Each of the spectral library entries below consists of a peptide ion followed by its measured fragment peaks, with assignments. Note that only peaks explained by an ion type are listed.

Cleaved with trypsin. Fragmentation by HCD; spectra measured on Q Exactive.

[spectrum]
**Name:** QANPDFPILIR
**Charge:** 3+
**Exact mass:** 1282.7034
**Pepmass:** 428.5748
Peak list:
120.081, 100 "immonium F"
158.093, 2 "y1-NH3"
175.119, 33 "y1"
183.077, 2 "b2-NH3"
183.150, 10 "internal PI-CO"
200.104, 5 "b2"
211.144, 4 "internal PI"
213.088, 8 "internal PD"
271.176, 2 "y2-NH3"
286.151, 10 "a3"
288.204, 7 "y2"
296.137, 2 "b3-H2O"
297.121, 6 "b3-NH3"
306.215, 12 "y5^2+"
314.147, 11 "b3"
324.228, 2 "internal PIL"
327.130, 2 "internal NPD"
401.288, 26 "y3"
508.215, 10 "b5-H2O"
514.373, 16 "y4"
526.228, 6 "b5"
611.424, 33 "y5"
656.269, 2 "b6-NH3"
673.296, 5 "b6"
758.497, 2 "y6"
Confidence: 0.99

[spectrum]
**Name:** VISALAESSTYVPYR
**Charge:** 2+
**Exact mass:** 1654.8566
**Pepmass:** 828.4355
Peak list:
136.076, 20 "immonium Y"
159.076, 6 "internal SA"
175.119, 35 "y1"
185.128, 8 "internal AL"
185.165, 63 "a2"
201.123, 6 "internal IS"
213.160, 41 "b2"
254.149, 13 "internal ISA-H2O"
272.161, 25 "internal ISA"
282.181, 14 "b3-H2O"
300.193, 16 "b3"
343.196, 11 "internal SALA"
343.236, 6 "a4"
353.219, 36 "b4-H2O"
371.230, 35 "b4"
385.247, 8 "internal ISAL"
418.212, 10 "y3-NH3"
435.236, 100 "y3"
484.314, 10 "b5"
534.305, 19 "y4"
555.349, 7 "b6"
697.371, 20 "y5"
798.415, 20 "y6"
885.446, 33 "y7"
972.480, 62 "y8"
1101.524, 64 "y9"
1154.542, 3 "y10-H2O"
1172.562, 96 "y10"
1285.646, 28 "y11"
1356.684, 12 "y12"
1443.715, 42 "y13"
Confidence: 0.99

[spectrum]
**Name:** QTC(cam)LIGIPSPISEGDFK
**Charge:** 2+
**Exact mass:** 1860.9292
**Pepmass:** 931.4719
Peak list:
101.072, 8 "a1"
120.081, 16 "immonium F"
129.103, 4 "y1-H2O"
133.043, 11 "immonium C(cam)"
147.113, 5 "y1"
185.092, 4 "internal PS"
201.124, 6 "internal IS"
212.104, 7 "b2-H2O"
230.114, 11 "b2"
262.087, 3 "internal TC(cam)"
294.181, 6 "y2"
372.134, 6 "b3-H2O"
373.118, 17 "b3-NH3"
375.171, 6 "internal TC(cam)L"
390.144, 12 "b3"
466.231, 6 "y4"
485.220, 7 "b4-H2O"
486.202, 14 "b4-NH3"
488.253, 5 "internal TC(cam)LI"
503.227, 13 "b4"
595.276, 6 "y5"
598.297, 9 "b5-H2O"
599.284, 13 "b5-NH3"
616.305, 9 "b5"
655.326, 10 "b6-H2O"
656.312, 11 "b6-NH3"
673.345, 7 "b6"
682.309, 14 "y6"
768.402, 7 "b7-H2O"
892.447, 16 "y8"
922.467, 8 "precursor-H2O^2+"
953.473, 3 "b9-NH3"
979.468, 5 "y9"
1058.513, 9 "y10-H2O"
1076.528, 100 "y10"
1189.604, 8 "y11"
1246.635, 40 "y12"
1359.715, 13 "y13"
Confidence: 0.99

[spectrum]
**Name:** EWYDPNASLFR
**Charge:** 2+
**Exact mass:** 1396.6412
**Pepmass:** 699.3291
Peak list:
102.056, 5 "a1"
120.081, 25 "immonium F"
136.076, 78 "immonium Y"
159.092, 6 "immonium W"
175.119, 16 "y1"
201.122, 6 "internal SL"
212.104, 5 "internal PN"
279.099, 12 "internal YD"
288.135, 26 "a2"
298.119, 23 "b2-H2O"
316.130, 12 "b2"
322.189, 4 "y2"
402.723, 14 "y7^2+"
461.185, 4 "b3-H2O"
522.303, 8 "y4"
593.341, 11 "y5"
707.387, 6 "y6"
787.410, 4 "y7-NH3"
804.438, 100 "y7"
919.465, 23 "y8"
1082.530, 25 "y9"
1268.619, 5 "y10"
Confidence: 0.99